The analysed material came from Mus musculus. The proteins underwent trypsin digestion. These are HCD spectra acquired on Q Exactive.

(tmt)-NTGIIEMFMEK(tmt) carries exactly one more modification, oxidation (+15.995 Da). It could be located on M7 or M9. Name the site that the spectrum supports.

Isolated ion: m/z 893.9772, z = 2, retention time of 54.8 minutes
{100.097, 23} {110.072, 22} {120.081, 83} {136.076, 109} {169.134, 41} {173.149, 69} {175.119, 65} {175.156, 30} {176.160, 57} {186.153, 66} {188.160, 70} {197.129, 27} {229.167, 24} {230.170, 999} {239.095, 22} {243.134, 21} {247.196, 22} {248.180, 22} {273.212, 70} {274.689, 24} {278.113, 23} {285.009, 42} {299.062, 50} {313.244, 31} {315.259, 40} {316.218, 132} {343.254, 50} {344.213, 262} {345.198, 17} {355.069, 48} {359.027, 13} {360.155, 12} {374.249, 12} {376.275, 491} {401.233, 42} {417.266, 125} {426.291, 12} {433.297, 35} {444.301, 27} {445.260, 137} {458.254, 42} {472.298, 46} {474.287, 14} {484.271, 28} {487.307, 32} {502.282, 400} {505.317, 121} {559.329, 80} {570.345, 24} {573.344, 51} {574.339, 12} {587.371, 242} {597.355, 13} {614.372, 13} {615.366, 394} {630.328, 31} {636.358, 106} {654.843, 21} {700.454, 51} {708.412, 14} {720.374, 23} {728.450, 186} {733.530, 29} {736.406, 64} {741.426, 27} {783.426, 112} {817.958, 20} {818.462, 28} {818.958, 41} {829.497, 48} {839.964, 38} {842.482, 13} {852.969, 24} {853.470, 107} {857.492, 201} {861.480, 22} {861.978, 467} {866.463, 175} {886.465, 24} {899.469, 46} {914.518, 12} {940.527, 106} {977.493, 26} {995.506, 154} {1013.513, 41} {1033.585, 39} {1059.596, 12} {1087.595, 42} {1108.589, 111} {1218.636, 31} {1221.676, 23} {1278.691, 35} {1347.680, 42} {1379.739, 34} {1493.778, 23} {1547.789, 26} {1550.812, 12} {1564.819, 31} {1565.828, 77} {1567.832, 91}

A modification at M7 accounts for y3 at 636.358 and y4 at 783.426, whereas one at M9 does not. (tmt)-NTGIIEM(ox)FMEK(tmt), modified at M7.

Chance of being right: 99%
Explained peaks: 376.275 y1; 505.317 y2; 636.358 y3; 783.426 y4; 344.213 b1; 445.260 b2; 502.282 b3; 615.366 b4; 728.450 b5; 857.492 b6; 487.307 y2-H2O; 866.463 y5-CH4SO; 995.506 y6-CH4SO; 1108.589 y7-CH4SO; 1221.676 y8-CH4SO; 1278.691 y9-CH4SO; 1379.739 y10-CH4SO; 484.271 b3-H2O; 597.355 b4-H2O; 940.527 b7-CH4SO; 1087.595 b8-CH4SO; 1218.636 b9-CH4SO; 1347.680 b10-CH4SO; 316.218 a1; 417.266 a2; 474.287 a3; 587.371 a4; 700.454 a5; 829.497 a6; 861.978 precursor-CH4SO++; 120.081 imm F; 230.170 whole tag